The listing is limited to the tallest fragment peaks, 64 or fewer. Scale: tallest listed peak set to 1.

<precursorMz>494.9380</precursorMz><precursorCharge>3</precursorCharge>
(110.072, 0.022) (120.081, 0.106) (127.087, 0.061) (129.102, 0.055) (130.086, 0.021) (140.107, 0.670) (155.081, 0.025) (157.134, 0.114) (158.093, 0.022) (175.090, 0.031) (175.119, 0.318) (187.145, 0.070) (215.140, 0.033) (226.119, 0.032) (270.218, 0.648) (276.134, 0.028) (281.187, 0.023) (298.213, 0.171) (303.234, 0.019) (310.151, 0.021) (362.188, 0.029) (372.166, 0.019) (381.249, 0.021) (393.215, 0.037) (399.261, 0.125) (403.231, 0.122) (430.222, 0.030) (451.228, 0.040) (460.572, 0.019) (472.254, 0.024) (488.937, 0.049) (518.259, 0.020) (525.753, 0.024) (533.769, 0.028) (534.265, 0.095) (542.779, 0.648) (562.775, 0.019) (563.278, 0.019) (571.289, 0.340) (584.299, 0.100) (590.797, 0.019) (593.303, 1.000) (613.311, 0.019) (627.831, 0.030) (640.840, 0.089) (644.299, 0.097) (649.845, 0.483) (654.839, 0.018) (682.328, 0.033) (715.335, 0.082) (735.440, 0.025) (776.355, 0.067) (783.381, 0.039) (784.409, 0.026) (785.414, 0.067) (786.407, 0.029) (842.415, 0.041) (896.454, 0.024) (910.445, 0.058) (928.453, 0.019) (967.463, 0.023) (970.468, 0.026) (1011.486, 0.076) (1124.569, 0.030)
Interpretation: K[Propionyl]LTPQGQRDLDR
Est. probability: 0.85
Mods: propionylation on K1 | Molecular formula: C62H107N21O21 | Calculated mass: 1481.7950 Da | Error: -1.9 ppm | Matched intensity: 65% | Backbone bonds with an ion: 7 of 11 | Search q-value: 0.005 | From protein: Small ribosomal subunit protein eS19 (RPS19, P39019) | Protein positions: 122-133 | Taxon: Homo sapiens | Observed mass: 1481.792 Da | Order taken from the database: P4-Q5, G6-R8, L10-D11
Explained peaks: y10^2+ at 593.303 | a2 at 270.218 | y9^2+ at 542.779 | y11^2+ at 649.845 | y1 at 175.119 | b2 at 298.213 | b3 at 399.261 | y3 at 403.231 | a1 at 157.134 | y10-H2O^2+ at 584.299 | y9-NH3^2+ at 534.265 | y11-H2O^2+ at 640.840 | internal LT-CO at 187.145 | prec-H2O^3+ at 488.937 | y7-NH3 at 842.415 | internal PQGQRD at 682.328 | internal LT at 215.140 | internal PQ at 226.119 | y7^2+ at 430.222 | y9^3+ at 362.188 | y9-H2O^2+ at 533.769 | y8-NH3 at 970.468 | y6-H2O at 784.409 | b2-NH3 at 281.187 | y1-NH3 at 158.093 | b3-H2O at 381.249 | y4 at 518.259

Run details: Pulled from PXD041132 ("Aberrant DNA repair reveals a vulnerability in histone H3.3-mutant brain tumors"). Species: Homo sapiens. Protein digestion was performed with trypsin. The fragmentation method was HCD, and the measurements were made on Q Exactive HF.